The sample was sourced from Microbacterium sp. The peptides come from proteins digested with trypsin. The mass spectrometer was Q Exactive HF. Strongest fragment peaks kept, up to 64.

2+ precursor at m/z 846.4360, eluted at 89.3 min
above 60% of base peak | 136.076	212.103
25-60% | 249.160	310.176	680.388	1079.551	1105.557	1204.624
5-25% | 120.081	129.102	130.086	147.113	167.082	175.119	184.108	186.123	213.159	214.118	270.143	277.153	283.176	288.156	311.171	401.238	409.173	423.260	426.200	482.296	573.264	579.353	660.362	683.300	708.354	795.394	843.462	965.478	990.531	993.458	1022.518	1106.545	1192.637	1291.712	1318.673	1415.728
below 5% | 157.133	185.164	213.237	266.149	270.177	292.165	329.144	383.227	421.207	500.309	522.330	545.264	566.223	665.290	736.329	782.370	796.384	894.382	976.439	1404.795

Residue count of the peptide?
Its length is 14 residues.

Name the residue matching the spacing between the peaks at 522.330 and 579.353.
It works out to 57.023, which fits glycine (G) (residue mass 57.021).

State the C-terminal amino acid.
Lysine (K)

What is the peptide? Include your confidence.
- LYPNVDFYTGVIYK - almost certain, 99%

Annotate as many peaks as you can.
int. PN = 212.103 | Imm-Y = 136.076 | a2 = 249.160 | y9 = 1105.557 | y2 = 310.176 | y10 = 1204.624 | y8 = 990.531 | int. PNV = 311.171 | y12 = 1415.728 | int. PNVD = 426.200 | y11 = 1318.673 | y7 = 843.462 | y3 = 423.260 | int. PN-CO = 184.108 | y1-H2O = 129.102 | y1 = 147.113 | y5 = 579.353 | int. VI = 213.159 | y1-NH3 = 130.086 | int. PNVDF = 573.264 | int. NV-CO = 186.123 | Imm-F = 120.081 | b2 = 277.153 | int. NV = 214.118 | int. VI-CO = 185.164 | y4 = 522.330 | int. YTGV = 421.207 | int. PNVDFY = 736.329 | y2-H2O = 292.165 | int. NVD = 329.144

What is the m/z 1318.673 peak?
At m/z 1318.673 the ion is y11, which denotes the last 11 residues (NVDFYTGVIYK), charge 1+.